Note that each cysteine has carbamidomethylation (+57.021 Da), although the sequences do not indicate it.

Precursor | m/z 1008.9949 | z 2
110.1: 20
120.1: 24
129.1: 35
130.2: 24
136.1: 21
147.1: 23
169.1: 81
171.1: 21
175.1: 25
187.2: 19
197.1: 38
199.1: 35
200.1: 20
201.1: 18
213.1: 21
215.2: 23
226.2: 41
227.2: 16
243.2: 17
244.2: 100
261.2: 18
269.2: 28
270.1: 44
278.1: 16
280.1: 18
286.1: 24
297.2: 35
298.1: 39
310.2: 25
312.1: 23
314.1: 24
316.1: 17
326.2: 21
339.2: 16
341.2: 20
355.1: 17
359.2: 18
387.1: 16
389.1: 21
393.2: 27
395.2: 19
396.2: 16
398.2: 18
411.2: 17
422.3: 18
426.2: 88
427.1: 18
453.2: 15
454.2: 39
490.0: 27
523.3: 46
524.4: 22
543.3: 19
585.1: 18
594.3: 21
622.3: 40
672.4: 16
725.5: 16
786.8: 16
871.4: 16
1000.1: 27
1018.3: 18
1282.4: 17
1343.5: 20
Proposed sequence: [Gln->pyro-Glu]-QWQPVLTYGDLTCLDPK
Estimated confidence: 99%
Alternatives: -
Theoretical neutral mass: 2015.9663 Da
Precursor error: +4.5 ppm
Cleavages seen: 7 of 16
Observed mass: 2015.975 Da
Stretches of unproven order: Q1-W2, L6-L14
Peak identities: 129.1 is y1-H2O, 136.1 is immonium Y, 147.1 is y1, 226.2 is y2-H2O, 244.2 is y2, 270.1 is a2, 280.1 is b2-H2O, 298.1 is b2, 341.2 is y3-H2O, 359.2 is y3, 398.2 is a3, 426.2 is b3, 427.1 is b3 13C, 523.3 is b4, 594.3 is a5, 622.3 is b5, 1000.1 is precursor-H2O²⁺

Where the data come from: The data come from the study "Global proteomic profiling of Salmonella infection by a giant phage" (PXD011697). Origin (species): Salmonella phage SPN3US. Sample conditions: material: cells; medium: M9CA medium with glucose. Proteolytic enzyme: trypsin. Instrument: Orbitrap Fusion Lumos. Fragments were measured at unit resolution, so match them within 0.5 m/z.